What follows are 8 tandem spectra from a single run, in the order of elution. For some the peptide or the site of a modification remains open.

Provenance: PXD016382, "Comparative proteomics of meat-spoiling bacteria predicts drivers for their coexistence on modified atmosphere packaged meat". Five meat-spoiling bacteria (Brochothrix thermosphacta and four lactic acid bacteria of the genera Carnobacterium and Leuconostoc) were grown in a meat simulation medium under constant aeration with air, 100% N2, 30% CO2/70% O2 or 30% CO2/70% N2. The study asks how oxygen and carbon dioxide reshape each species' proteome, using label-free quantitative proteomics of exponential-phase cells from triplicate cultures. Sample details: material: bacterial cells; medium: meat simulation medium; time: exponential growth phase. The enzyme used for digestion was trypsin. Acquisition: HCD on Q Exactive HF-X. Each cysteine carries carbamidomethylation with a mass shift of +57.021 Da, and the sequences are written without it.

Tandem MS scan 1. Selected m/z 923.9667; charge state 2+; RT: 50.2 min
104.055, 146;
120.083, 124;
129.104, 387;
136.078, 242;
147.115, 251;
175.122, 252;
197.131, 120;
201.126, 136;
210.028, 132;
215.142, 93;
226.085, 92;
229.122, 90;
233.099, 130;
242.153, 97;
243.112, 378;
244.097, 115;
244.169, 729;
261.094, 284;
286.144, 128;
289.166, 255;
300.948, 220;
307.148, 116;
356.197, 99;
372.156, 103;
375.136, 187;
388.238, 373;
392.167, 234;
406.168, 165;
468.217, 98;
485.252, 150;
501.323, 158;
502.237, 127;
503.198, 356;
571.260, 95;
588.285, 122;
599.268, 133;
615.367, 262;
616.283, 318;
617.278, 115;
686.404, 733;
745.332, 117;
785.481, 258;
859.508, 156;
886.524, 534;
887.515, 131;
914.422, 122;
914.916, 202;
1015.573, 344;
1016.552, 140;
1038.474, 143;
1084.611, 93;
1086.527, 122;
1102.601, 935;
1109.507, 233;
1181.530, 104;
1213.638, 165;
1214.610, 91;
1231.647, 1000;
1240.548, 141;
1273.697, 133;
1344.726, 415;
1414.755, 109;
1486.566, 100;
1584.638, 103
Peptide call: MENQLESETVANIVNR
Conf.: confident
Formula: C75H127N23O29S
Calculated monoisotopic mass: 1845.8891 Da
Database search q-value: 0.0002
Annotated peaks: 1231.647 [y11], 1102.601 [y10], 686.404 [y6], 886.524 [y8], 1344.726 [y12], 243.112 [internal NQ], 388.238 [y3], 503.198 [b4], 1015.573 [y9], 616.283 [b5], 261.094 [b2], 615.367 [y5], 785.481 [y7], 289.166 [y2], 175.122 [y1], 375.136 [b3], 1213.638 [y11-H2O], 501.323 [y4], 104.055 [imm(M)], 201.126 [internal TV], 599.268 [b5-NH3], 233.099 [a2], 745.332 [b6], 244.097 [internal EN], 372.156 [internal ENQ], 356.197 [internal NQL], 226.085 [internal EN-H2O], 1214.610 [y11-NH3]
Probably mixed in: AAVDSYMADPENYICK [z=2] - 147.115 [y1], 242.153 [b3], 307.148 [y2], 1038.474 [y8], 1109.507 [y9], 1240.548 [y10]

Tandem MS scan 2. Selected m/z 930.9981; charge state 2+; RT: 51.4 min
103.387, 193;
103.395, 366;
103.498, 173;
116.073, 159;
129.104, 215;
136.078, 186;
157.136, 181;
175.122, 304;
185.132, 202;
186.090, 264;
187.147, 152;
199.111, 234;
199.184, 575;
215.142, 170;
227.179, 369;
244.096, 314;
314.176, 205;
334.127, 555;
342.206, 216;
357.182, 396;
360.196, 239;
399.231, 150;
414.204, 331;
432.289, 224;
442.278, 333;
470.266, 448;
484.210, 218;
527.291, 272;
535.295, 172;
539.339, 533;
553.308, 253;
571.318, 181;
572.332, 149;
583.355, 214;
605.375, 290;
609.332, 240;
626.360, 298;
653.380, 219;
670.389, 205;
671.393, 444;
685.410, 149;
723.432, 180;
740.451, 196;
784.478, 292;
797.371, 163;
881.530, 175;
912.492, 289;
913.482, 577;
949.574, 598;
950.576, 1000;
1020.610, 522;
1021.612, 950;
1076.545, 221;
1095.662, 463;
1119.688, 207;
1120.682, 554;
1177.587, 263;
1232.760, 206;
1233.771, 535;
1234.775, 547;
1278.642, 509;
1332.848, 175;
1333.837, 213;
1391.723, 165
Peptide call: LIDQLTTYVQEDKPTP
Conf.: confident
Formula: C83H133N19O29
Calculated monoisotopic mass: 1859.9517 Da
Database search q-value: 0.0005
Annotated peaks: 913.482 [y8], 199.184 [a2], 1278.642 [y11], 470.266 [b4], 227.179 [b2], 442.278 [y4], 1177.587 [y10], 199.111 [y2-H2O], 1076.545 [y9], 342.206 [b3], 583.355 [b5], 314.176 [y3], 136.078 [imm(Y)], 1391.723 [y12], 797.371 [y7-NH3], 116.073 [y1]
Probably mixed in: ANLDLVLVAPNAKPPVAR [z=2] - 175.122 [y1], 186.090 [b2], 414.204 [b4], 527.291 [b5], 539.339 [y5], 626.360 [b6], 949.574 [y9], 1020.610 [y10], 1232.760 [y12]

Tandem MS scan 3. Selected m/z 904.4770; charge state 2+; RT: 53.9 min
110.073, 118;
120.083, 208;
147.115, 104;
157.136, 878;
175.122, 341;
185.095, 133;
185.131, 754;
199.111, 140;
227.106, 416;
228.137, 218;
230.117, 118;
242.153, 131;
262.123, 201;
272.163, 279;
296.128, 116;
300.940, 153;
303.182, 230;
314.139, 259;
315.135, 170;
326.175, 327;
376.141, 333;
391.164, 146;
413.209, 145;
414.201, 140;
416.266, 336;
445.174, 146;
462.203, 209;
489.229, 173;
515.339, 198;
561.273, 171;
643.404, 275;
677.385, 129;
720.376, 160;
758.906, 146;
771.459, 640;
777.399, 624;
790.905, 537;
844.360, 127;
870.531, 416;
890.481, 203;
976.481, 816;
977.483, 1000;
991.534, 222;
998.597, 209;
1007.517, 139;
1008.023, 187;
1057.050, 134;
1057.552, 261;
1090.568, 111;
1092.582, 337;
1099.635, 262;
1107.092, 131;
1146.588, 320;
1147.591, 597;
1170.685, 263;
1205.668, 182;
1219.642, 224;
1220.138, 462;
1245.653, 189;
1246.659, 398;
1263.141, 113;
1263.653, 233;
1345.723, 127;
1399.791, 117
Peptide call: AGVPMM(+15.99)LTTLGGPASNFK
Conf.: leaning
Could also be: AGVPM(+15.99)MLTTLGGPASNFK [doubtful]
Annotated peaks, assuming the first: 777.399 [y8], 790.905 [y15++], 1092.582 [y11], 991.534 [y10], 228.137 [b3], 120.083 [imm(F)], 890.481 [y9], 1205.668 [y12], 720.376 [y7], 758.906 [y15-CH4SO++], 147.115 [y1]
Probably mixed in: ALSPEVVGEEHYEVATQVQQVLQR [z=3] - 175.122 [y1], 185.131 [b2], 272.163 [b3], 303.182 [y2], 416.266 [y3], 515.339 [y4], 771.459 [y6], 870.531 [y7], 1099.635 [y9]

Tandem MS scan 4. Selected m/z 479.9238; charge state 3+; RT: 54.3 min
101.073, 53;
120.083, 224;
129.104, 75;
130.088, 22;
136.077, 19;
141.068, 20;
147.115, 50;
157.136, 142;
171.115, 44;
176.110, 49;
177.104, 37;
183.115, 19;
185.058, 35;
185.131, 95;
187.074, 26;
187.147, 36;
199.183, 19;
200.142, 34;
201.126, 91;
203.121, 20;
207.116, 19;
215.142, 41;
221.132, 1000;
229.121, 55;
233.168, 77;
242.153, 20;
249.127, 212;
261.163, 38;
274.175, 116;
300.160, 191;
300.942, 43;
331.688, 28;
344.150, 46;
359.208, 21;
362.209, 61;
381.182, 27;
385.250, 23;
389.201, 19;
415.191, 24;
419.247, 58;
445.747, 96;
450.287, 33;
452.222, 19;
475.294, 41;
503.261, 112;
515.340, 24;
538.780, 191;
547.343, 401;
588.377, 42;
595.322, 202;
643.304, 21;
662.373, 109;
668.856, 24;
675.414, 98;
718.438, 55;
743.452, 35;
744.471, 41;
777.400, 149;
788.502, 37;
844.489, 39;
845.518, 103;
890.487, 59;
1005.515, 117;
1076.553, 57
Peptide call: TFLADLDDPFRK
Conf.: confident
Formula: C66H100N16O20
Calculated monoisotopic mass: 1436.7300 Da
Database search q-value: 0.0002
Annotated peaks: 221.132 [a2], 547.343 [y4], 120.083 [imm(F)], 249.127 [b2], 595.322 [y10++], 538.780 [y9++], 300.160 [internal LAD], 777.400 [y6], 157.136 [internal LA-CO], 1005.515 [y8], 274.175 [y4++], 503.261 [y8++], 662.373 [y5], 445.747 [y7++], 185.131 [internal LA], 201.126 [internal DL-CO], 233.168 [internal FL-CO], 129.104 [y1-H2O], 362.209 [b3], 890.487 [y7], 1076.553 [y9], 229.121 [internal DL], 147.115 [y1], 344.150 [internal DLD], 261.163 [internal FL], 450.287 [y3], 331.688 [y5++], 187.074 [internal AD], 415.191 [internal ADLD], 668.856 [y11++], 130.088 [y1-NH3], 389.201 [y6++]

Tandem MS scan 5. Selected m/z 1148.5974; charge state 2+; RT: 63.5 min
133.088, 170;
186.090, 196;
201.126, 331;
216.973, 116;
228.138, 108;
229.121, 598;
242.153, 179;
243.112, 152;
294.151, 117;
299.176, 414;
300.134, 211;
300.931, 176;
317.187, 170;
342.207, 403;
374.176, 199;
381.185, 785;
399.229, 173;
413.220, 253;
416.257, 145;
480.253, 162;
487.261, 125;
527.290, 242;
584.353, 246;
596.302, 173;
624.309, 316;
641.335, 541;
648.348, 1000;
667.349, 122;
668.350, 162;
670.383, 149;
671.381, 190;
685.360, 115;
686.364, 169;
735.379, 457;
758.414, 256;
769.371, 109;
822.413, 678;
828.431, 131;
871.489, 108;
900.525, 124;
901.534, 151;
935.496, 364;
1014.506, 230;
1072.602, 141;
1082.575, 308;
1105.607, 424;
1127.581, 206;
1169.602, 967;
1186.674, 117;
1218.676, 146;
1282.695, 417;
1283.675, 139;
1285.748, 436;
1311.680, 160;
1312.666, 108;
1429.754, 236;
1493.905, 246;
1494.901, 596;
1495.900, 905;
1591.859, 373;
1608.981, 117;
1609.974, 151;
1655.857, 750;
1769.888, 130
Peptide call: DILGQNPEFISFLSSPAVSM(+15.99)K
Conf.: confident
Formula: C103H162N24O33S
Calculated monoisotopic mass: 2295.1457 Da
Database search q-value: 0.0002
Annotated peaks: 648.348 [y6], 1169.602 [y11], 381.185 [y3], 1655.857 [y15], 822.413 [y8], 229.121 [b2], 641.335 [b6], 735.379 [y7], 1105.607 [y11-CH4SO], 1282.695 [y12], 299.176 [internal LGQ], 342.207 [b3], 1591.859 [y15-CH4SO], 935.496 [y9], 201.126 [a2], 624.309 [b6-NH3], 1082.575 [y10], 758.414 [y8-CH4SO], 413.220 [internal LGQN], 527.290 [b5], 1429.754 [y13], 1014.506 [b9], 300.134 [internal GQN], 1127.581 [b10], 374.176 [internal PEF], 186.090 [internal GQ], 671.381 [y7-CH4SO], 399.229 [b4], 317.187 [y3-CH4SO], 480.253 [y4], 243.112 [internal QN], 416.257 [y4-CH4SO], 828.431 [y15++], 1769.888 [y16], 487.261 [internal PEFI], 294.151 [y2]

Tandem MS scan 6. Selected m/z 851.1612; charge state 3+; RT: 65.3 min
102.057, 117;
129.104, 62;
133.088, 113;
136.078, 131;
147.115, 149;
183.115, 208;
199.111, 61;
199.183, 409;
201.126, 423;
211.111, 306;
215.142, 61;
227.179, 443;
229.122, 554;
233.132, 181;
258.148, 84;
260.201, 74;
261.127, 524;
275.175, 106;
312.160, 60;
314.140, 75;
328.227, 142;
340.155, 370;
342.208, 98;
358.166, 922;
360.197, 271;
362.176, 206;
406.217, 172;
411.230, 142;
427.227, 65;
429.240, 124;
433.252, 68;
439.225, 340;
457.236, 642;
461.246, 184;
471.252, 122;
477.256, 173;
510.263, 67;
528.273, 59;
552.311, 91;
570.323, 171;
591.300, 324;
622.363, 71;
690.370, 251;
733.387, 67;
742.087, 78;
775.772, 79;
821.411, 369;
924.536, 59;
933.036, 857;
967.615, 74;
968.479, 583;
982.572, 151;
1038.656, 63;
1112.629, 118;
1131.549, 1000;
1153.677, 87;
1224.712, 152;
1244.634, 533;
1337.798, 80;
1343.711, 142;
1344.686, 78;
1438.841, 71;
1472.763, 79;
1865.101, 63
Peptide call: LITPYVPTDLTIADAGHLTSVLLK
Conf.: fairly confident
Formula: C118H195N27O35
Calculated monoisotopic mass: 2550.4309 Da
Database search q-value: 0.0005
Annotated peaks: 933.036 [y18++], 227.179 [b2], 199.183 [a2], 360.197 [internal PYV], 362.176 [internal TPY], 461.246 [internal TPYV], 1224.712 [y12], 982.572 [y19++], 147.115 [y1], 328.227 [b3], 136.078 [imm(Y)], 1112.629 [y21++], 1153.677 [y11], 1337.798 [y13], 775.772 [y22+++], 742.087 [y21+++], 314.140 [internal PTD], 967.615 [y9], 260.201 [y2], 1438.841 [y14], 427.227 [internal PTDL], 129.104 [y1-H2O], 528.273 [internal PTDLT]
Probably mixed in: EVEVIYFMVNAMQK [z=2] - 229.122 [b2], 275.175 [y2], 358.166 [b3], 406.217 [y3], 457.236 [b4], 477.256 [y4], 570.323 [b5], 591.300 [y5], 690.370 [y6], 733.387 [b6], 821.411 [y7], 968.479 [y8], 1131.549 [y9], 1244.634 [y10], 1343.711 [y11]

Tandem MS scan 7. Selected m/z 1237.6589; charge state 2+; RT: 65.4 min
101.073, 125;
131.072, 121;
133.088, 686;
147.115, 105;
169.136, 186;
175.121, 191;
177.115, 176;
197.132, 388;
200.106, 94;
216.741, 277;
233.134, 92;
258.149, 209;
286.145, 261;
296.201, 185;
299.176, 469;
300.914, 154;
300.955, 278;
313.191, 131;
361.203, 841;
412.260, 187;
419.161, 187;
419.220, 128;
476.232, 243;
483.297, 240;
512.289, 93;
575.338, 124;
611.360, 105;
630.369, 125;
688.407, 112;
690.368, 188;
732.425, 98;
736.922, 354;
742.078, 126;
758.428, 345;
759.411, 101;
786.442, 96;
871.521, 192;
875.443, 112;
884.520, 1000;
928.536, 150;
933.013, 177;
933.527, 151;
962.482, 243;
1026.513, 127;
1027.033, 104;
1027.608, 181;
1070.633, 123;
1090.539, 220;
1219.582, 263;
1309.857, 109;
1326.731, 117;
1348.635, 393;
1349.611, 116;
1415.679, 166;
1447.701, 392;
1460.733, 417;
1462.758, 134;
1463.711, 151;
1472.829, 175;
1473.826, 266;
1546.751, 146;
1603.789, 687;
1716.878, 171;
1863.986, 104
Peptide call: VAQIAQFLGVVEEQSGQTIDWR
Conf.: confident
Formula: C110H172N30O35
Calculated monoisotopic mass: 2473.2601 Da
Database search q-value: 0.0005
Annotated peaks: 361.203 [y2], 1603.789 [y14], 299.176 [b3], 1348.635 [y11], 1447.701 [y12], 758.428 [b7], 1219.582 [y10], 962.482 [y8], 476.232 [y3], 483.297 [b5], 1090.539 [y9], 871.521 [b8], 175.121 [y1], 690.368 [y5], 412.260 [b4], 1027.608 [b10], 1716.878 [y15], 928.536 [b9], 313.191 [internal AQI], 101.073 [imm(Q)], 875.443 [y7], 611.360 [b6], 200.106 [internal AQ]

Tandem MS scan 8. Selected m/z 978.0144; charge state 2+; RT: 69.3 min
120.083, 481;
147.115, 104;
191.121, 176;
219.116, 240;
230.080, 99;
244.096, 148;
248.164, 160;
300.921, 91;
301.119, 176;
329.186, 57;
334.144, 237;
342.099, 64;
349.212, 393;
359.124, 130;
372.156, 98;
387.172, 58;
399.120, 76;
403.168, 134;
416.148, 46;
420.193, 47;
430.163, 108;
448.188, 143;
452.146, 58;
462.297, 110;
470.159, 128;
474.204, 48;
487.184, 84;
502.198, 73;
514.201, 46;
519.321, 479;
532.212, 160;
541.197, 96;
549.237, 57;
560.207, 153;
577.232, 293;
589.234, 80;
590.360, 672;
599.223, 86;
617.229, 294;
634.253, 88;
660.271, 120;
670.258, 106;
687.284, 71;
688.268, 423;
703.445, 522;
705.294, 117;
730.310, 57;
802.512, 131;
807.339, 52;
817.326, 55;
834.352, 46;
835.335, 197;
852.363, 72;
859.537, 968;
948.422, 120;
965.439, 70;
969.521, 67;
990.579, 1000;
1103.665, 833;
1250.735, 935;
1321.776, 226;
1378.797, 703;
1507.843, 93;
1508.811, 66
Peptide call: FADNEGAFLMGVIAGLTTK
Conf.: confident
Formula: C88H139N21O27S
Calculated monoisotopic mass: 1953.9870 Da
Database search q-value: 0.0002
Annotated peaks: 990.579 [y10], 859.537 [y9], 1250.735 [y12], 1103.665 [y11], 1378.797 [y14], 590.360 [y6], 703.445 [y7], 120.083 [imm(F)], 519.321 [y5], 688.268 [b7-NH3], 349.212 [y3], 617.229 [b6-NH3], 577.232 [b5], 219.116 [b2], 334.144 [b3], 1321.776 [y13], 835.335 [b8-NH3], 191.121 [a2], 301.119 [internal ADN], 248.164 [y2], 560.207 [b5-NH3], 244.096 [internal NE], 448.188 [b4], 802.512 [y8], 359.124 [internal DNE], 948.422 [b9-NH3], 705.294 [b7], 462.297 [y4], 430.163 [internal ADNE], 147.115 [y1], 230.080 [internal DN], 372.156 [internal NEGA], 1507.843 [y15], 634.253 [b6], 852.363 [b8], 687.284 [b7-H2O], 549.237 [a5], 420.193 [a4], 834.352 [b8-H2O], 416.148 [internal DNEG]